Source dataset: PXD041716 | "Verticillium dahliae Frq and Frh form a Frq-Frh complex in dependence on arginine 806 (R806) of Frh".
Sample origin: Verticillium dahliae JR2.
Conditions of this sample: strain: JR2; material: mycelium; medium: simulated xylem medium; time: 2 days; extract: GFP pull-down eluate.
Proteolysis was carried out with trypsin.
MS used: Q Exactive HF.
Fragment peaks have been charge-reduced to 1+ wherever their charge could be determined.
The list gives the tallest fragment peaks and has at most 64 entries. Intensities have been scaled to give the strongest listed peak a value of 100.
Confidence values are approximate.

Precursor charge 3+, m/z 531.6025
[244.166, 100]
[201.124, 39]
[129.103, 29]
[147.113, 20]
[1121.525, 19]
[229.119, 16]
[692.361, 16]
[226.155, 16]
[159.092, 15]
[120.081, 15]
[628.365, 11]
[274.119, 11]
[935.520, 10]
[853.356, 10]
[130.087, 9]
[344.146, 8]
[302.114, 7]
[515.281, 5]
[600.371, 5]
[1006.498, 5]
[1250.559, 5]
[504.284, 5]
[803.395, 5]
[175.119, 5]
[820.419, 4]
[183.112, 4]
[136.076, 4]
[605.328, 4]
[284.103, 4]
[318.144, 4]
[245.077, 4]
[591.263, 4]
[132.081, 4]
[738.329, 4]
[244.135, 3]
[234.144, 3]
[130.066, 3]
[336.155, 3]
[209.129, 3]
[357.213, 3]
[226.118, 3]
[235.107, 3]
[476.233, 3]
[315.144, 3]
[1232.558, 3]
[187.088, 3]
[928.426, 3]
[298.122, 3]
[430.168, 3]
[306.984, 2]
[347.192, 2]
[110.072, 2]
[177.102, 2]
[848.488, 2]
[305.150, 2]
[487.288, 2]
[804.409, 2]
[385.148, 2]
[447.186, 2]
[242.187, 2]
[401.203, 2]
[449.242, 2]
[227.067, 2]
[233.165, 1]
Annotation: 244.166 (y2), 201.124 (a2), 129.103 (y1-H2O), 147.113 (y1), 229.119 (b2), 226.155 (y2-H2O), 159.092 (W immonium), 120.081 (F immonium), 274.119 (internal DW-CO), 935.520 (y8), 130.087 (y1-NH3), 344.146 (b3), 302.114 (internal DW), 600.371 (y5), 504.284 (internal FLKD), 318.144 (internal STF-H2O), 245.077 (internal ED), 336.155 (internal STF), 357.213 (internal LKD), 315.144 (internal WQ), 848.488 (y7), 487.288 (y4), 242.187 (internal LK), 449.242 (internal STFL), 227.067 (internal ED-H2O)
Peptide call: VEDWQSTFLKDPK, high, 99%
PTMs: none
Calculated mass: 1591.7882 Da
Error: -1.6 ppm
Matched intensity: 67%
Observed mass: 1591.786 Da
Specificity: one end was not made by the enzyme
Order taken from the database: V1-E2, W4-Q5, T7-F8, K10-D11